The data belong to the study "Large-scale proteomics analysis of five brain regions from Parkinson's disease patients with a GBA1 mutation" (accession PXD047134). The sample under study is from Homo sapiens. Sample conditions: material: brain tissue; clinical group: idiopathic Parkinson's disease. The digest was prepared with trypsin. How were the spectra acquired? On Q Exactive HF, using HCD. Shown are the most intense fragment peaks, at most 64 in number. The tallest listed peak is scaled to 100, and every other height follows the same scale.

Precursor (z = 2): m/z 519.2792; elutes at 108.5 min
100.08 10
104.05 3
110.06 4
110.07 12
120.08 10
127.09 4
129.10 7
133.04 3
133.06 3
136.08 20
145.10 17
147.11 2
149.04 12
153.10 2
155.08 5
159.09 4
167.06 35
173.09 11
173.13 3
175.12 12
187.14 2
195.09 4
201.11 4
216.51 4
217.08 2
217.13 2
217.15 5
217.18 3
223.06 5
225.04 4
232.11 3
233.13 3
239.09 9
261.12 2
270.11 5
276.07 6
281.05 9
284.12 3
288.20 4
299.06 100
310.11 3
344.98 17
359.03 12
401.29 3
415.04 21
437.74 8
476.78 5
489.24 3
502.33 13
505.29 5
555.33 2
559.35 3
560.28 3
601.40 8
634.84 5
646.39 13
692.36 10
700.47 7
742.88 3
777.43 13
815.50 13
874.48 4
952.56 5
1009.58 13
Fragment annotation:
104.05 imm. M
136.08 imm. Y
175.12 y1
233.13 a2
261.12 b2
437.74 y8^2
559.35 y5
646.39 y6
777.43 y7
874.48 y8
Best candidate: YPMSALLSR [high]
PTMs: none
Molecular formula: C46H76N12O13S
Error: +6.1 ppm
Share of listed intensity explained: 15%
Protein match: Reticulon-3 (RTN3, O95197)
Protein's organism: Homo sapiens
Likely also present: ATDC[Carbamidomethyl]VGHDVVTLLR, 3+, precursor 519.27. Ions: b2 173.09, y2 288.20, y3 401.29, y4 502.33, y5 601.40, y6 700.47, y7 815.50, y9 1009.58